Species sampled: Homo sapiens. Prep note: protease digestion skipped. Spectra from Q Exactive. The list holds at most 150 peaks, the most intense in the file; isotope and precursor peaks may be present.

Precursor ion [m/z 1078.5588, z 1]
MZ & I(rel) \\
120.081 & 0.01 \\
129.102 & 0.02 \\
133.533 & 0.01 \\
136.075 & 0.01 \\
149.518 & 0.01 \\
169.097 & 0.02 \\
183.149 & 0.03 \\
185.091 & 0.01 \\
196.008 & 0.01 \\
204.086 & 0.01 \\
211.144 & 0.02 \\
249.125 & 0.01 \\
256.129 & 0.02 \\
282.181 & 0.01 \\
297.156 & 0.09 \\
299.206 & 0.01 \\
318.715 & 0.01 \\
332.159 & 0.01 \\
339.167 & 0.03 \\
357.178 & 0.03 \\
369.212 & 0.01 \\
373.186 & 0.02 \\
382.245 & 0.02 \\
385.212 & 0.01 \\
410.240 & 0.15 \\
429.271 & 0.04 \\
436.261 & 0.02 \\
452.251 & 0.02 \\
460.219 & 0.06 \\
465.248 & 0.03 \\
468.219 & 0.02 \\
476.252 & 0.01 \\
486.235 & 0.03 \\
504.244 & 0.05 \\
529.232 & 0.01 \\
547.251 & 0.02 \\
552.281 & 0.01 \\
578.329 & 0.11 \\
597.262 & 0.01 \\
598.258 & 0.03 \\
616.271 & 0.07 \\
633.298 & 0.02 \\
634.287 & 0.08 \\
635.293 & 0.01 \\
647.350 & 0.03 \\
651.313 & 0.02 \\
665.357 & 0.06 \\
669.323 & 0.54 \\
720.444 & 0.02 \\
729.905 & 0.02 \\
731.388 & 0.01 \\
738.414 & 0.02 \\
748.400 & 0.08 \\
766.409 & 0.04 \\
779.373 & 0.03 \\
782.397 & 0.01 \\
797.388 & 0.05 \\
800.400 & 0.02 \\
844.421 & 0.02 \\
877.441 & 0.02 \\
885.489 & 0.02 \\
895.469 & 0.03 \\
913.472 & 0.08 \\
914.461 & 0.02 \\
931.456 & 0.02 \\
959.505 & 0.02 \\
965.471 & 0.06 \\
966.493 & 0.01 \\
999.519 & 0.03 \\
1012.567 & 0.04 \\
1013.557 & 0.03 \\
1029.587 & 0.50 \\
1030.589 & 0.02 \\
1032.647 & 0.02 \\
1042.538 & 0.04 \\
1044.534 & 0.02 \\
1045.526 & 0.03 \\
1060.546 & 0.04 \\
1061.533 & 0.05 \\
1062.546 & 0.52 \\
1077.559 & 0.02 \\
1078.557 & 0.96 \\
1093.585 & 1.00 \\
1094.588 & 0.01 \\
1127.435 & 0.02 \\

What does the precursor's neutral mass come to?
The value is 1077.552 Da, the product of (m/z − 1.00728) and 1.

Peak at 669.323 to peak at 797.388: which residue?
Difference 128.065, in line with glutamine (Q) (residue mass 128.059).

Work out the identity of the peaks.
120.081	immonium F
183.149	a2
211.144	b2
256.129	internal-PAS
282.181	b3
297.156	internal-PAQ
357.178	internal-PAST
382.245	a4
410.240	b4
465.248	internal-PAQPA
504.244	internal-PASTF
552.281	internal-PAQPAS
578.329	b6
647.350	b7-H2O
651.313	y6-H2O
665.357	b7
669.323	y6
738.414	a8
748.400	b8-H2O
766.409	b8
779.373	y7-H2O
797.388	y7
895.469	b9-H2O
913.472	b9
965.471	y9
1060.546	p-H2O
1061.533	p-NH3
1078.557	p

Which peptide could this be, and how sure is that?
LPAQPASTFF
Confidence: 99%

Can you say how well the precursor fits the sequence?
That is an error of +1.9 ppm, since the calculated m/z is 1078.5568.

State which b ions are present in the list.
b2, b3, b4, b6, b7, b8 and b9.